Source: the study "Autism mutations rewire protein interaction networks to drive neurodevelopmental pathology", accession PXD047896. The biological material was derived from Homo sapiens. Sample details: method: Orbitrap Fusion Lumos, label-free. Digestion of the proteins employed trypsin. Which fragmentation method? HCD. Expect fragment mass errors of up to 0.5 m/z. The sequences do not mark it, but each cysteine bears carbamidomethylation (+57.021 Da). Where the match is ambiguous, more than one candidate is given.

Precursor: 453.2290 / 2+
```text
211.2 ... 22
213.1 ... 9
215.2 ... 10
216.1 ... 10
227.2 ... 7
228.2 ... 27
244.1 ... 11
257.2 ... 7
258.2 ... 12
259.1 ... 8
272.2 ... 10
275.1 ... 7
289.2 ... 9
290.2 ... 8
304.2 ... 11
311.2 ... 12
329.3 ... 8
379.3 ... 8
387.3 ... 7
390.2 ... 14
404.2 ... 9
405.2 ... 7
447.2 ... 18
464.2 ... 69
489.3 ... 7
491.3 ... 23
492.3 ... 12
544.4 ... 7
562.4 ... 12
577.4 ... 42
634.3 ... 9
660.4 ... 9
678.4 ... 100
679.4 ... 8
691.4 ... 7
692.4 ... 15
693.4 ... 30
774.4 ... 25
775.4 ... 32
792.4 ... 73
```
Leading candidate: LNTLCER
Match probability: 98%
Chemical formula: C36H64N12O13S
Theoretical neutral mass: 904.4437 Da
Error: -0.2 ppm
Explained intensity: 64%
Bond coverage: 5 of 6
Source protein: Retinoblastoma-associated protein (RB1, P06400)
Protein's organism: Homo sapiens
Neutral mass: 904.443 Da
Residues whose order the peaks leave open: E6-R7
Peak annotations:
ion	m/z
y2	304.2
y3	464.2
y4	577.4
y4 2+	289.2
y5	678.4
y6	792.4
b2	228.2
b3	329.3
y3-NH3	447.2
y5-H2O	660.4
y6-H2O	774.4
y6-NH3	775.4
b2-NH3	211.2
b3-H2O	311.2
y5 isotope	679.4